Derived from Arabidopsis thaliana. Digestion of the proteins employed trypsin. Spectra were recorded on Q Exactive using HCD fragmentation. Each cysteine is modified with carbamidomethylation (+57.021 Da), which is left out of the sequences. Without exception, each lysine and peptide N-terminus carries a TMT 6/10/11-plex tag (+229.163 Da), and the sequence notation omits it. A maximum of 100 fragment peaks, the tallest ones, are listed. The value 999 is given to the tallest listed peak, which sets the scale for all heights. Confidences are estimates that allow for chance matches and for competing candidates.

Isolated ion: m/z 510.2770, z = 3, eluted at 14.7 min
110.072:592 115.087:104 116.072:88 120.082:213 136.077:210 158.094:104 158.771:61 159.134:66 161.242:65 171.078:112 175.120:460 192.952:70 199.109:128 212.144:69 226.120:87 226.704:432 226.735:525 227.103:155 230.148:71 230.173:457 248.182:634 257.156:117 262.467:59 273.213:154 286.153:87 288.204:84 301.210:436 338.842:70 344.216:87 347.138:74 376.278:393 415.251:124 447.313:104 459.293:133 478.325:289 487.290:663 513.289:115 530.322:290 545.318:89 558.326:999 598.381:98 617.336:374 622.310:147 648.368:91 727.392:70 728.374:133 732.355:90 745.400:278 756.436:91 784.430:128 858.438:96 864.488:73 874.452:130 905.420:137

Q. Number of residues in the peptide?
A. Length: 11 residues.

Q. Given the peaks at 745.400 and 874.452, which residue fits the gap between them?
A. The difference is 129.052, which corresponds to glutamate (E), residue mass 129.043.

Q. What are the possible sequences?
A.
  AWAPEQSNLQR (0.99)

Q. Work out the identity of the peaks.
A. 558.326 b3, 487.290 b2, 175.120 y1, 230.173 tag ion, 301.210 b1, 617.336 y5, 745.400 y6, 227.103 internal PE, 273.213 a1, 459.293 a2, 728.374 y6-NH3, 874.452 y7, 199.109 internal PE-CO, 784.430 b5, 513.289 y4-NH3, 158.094 y1-NH3, 756.436 a5, 286.153 y2-NH3, 727.392 y6-H2O

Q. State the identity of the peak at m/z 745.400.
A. m/z 745.400 is y6: the last 6 residues (QSNLQR), charge 1+.